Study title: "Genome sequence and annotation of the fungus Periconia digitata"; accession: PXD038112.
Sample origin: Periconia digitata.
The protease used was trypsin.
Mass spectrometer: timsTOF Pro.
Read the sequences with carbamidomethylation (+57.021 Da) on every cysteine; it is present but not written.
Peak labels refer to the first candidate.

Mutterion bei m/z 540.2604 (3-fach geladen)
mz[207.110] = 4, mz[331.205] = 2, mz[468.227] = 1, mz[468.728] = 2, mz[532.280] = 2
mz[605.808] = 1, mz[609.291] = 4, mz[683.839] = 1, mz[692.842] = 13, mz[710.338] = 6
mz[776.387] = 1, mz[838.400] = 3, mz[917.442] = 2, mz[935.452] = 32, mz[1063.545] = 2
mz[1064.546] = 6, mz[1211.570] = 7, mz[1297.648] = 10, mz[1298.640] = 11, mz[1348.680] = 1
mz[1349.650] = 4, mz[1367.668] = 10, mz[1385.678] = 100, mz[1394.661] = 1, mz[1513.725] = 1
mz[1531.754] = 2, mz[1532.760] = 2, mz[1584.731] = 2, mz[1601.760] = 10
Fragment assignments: 331.205 (y3) | 609.291 (y5) | 710.338 (y6) | 838.400 (y7) | 935.452 (y8) | 468.227 (y8++) | 1063.545 (y9) | 532.280 (y9++) | 605.808 (y10++) | 1297.648 (y11) | 692.842 (y12++) | 1531.754 (y13) | 917.442 (y8-H2O) | 1367.668 (y12-NH3) | 683.839 (y12-H2O++) | 1513.725 (y13-H2O) | 207.110 (a2) | 1298.640 (y11 13C) | 1532.760 (y13 13C)
Peptide call: SFSSFKPQTYDVGR
Probability: 99%
PTMs: none
Theoretical neutral mass: 1617.7787 Da
Precursor error: -11.9 ppm
Cleavages seen: 10 of 13